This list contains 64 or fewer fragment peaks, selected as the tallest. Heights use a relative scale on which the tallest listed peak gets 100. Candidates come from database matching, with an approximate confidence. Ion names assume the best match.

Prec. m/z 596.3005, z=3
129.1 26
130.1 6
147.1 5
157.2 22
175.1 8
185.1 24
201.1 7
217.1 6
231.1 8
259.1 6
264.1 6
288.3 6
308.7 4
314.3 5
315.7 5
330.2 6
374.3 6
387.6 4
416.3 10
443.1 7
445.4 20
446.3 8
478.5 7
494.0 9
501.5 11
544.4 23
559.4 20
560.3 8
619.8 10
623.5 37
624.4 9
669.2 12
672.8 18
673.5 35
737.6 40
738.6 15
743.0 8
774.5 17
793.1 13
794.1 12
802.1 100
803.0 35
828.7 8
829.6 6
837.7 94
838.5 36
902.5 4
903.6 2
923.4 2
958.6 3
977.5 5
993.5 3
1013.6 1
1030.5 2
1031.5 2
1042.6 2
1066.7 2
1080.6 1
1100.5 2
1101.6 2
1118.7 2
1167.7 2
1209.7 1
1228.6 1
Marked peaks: y1 +R = 175.1; y5^2 = 308.7; y8^2 +LQE = 494.0; y9^2 +M = 559.4; y10^2 +Q = 623.5; y10^3 = 416.3; y11^2 +V = 672.8; y12^2 +E = 737.6; y13^2 +E = 802.1; y14^2 +A = 837.7; b2 +IA = 185.1; b3 +E = 314.3; b4 +E = 443.1; b9 = 1042.6; y9-17 = 1100.5; y13-18^2 = 793.1; a2 or y1-18 = 157.2; y9-17 M+1 = 1101.6
Call: IAEEVQMLQENRGNR
Certainty: confident, 99%
PTMs: none
Molecular formula: C72H123N25O26S
Share of listed intensity explained: 50%
Protein match: Kinesin-like protein KIF14 (Kif14, L0N7N1)
Species: Mus musculus

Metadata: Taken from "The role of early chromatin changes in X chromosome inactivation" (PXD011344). The specimen is from Mus musculus. Sample details: strain: TX1072 female embryonic stem cell line or derived clone; material: embryonic stem cell nuclear extract; extract: anti-FLAG immunoprecipitation, on-bead digest. Proteins were digested with trypsin. Spectra were acquired by HCD fragmentation; the instrument was Orbitrap Fusion. Fragment tolerance: 0.5 m/z.